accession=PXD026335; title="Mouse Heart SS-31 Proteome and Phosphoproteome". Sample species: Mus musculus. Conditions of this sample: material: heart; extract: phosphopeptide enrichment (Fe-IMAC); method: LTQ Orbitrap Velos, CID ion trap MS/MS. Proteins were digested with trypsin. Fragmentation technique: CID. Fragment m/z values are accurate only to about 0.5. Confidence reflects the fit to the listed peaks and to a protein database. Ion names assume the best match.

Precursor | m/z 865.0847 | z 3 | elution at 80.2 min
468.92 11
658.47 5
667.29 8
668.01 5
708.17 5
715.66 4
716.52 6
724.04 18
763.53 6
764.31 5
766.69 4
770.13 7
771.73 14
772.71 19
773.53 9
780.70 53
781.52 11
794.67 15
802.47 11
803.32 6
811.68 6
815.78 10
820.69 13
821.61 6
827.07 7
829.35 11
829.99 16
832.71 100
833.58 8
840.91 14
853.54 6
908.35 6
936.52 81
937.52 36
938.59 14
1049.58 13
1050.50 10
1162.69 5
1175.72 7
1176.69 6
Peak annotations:
y(8): 936.52
y(9): 1049.58
y(10): 1162.69
y(14)^2: 794.67
y(21)^3: 802.47
b(13)^2: 716.52
b(14)^2: 772.71
b(9)-98: 908.35
b(13)-98^2: 667.29
b(14)-98^2: 724.04
b(15)-98^2: 780.70
y(8)^2 or y(12)^3: 468.92
prec-98^3: 832.71
y(8) 13C: 937.52
y(9) 13C: 1050.50
Peptide call: TSHQQEAGS(ph)PSLQLLPSIEEHPK
Probability: 40%
Also possible: TS(ph)HQQEAGSPSLQLLPSIEEHPK (10%); T(ph)SHQQEAGSPSLQLLPSIEEHPK (5%)